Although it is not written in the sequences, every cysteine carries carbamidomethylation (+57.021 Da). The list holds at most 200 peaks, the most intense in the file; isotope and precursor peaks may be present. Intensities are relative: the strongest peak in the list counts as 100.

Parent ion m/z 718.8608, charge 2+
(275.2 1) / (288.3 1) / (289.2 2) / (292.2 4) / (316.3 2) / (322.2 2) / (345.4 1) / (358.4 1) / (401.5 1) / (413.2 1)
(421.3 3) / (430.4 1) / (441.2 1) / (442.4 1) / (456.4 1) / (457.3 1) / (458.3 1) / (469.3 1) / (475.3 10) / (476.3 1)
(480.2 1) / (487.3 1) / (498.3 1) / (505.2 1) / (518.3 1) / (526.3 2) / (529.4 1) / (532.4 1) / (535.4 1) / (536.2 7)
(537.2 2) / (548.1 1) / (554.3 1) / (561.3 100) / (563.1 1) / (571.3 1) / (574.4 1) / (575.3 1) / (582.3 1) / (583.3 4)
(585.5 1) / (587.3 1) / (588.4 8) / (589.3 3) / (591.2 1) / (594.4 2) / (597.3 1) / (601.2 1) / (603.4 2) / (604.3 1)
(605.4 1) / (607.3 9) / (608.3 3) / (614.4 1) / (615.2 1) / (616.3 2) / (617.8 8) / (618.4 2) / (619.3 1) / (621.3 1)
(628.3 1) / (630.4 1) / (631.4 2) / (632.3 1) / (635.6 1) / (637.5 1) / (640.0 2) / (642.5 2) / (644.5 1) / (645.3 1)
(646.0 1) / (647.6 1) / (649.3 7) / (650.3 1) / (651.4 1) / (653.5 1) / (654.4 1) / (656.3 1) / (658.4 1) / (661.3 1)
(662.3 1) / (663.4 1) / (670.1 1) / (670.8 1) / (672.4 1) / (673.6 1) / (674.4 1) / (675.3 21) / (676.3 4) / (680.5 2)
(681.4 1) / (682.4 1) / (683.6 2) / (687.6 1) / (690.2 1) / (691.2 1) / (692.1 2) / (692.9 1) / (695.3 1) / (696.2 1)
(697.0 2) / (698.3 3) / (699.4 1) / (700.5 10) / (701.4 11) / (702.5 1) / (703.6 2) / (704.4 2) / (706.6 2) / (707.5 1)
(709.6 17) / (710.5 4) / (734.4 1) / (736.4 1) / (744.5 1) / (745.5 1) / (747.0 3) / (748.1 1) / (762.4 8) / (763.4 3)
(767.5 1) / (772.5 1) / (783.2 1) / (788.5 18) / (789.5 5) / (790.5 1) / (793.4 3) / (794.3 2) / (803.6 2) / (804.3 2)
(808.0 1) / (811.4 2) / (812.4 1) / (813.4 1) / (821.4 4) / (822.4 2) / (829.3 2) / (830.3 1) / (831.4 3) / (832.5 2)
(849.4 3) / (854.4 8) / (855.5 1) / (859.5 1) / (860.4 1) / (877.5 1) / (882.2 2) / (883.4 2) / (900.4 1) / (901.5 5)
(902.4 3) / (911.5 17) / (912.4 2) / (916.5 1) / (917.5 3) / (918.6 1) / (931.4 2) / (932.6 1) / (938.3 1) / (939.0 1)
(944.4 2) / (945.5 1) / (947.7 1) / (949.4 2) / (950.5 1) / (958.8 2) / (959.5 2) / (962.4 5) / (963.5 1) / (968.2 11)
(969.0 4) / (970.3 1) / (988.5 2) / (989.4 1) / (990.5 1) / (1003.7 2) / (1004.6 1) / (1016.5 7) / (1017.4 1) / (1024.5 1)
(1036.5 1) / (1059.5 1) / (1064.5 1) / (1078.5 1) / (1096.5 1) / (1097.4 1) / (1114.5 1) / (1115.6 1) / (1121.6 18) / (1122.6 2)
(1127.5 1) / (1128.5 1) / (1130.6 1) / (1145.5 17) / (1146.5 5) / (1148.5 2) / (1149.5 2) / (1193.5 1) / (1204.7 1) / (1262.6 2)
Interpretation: YQEDILSLWNR, near certain
Chemical formula: C65H97N17O20 | Explained intensity: 31% | Cleavages seen: 8 of 10
Fragment annotation:
289.2,y_2
292.2,b_2
475.3,y_3
476.3,y_3 isotope
536.2,b_4
537.2,b_4 isotope
588.4,y_4
589.3,y_4 isotope
649.3,b_5
650.3,b_5 isotope
675.3,y_5
676.3,y_5 isotope
709.6,p-18(2+)
762.4,b_6
763.4,b_6 isotope
788.5,y_6
789.5,y_6 isotope
821.4,a_7
831.4,b_7-18
832.5,b_7-18 isotope
849.4,b_7
901.5,y_7
902.4,y_7 isotope
962.4,b_8
963.5,b_8 isotope
1016.5,y_8
1017.4,y_8 isotope
1145.5,y_9
1146.5,y_9 isotope
1148.5,b_9
1149.5,b_9 isotope

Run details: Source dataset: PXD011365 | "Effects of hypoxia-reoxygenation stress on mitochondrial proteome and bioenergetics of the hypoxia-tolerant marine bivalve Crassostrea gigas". The sample analysed here came from Magallana gigas. The sample: material: gill mitochondria; extract: phosphoprotein-enriched mitochondrial proteins. The protease used was trypsin. Fragment masses are of low resolution, good to about 0.5 m/z.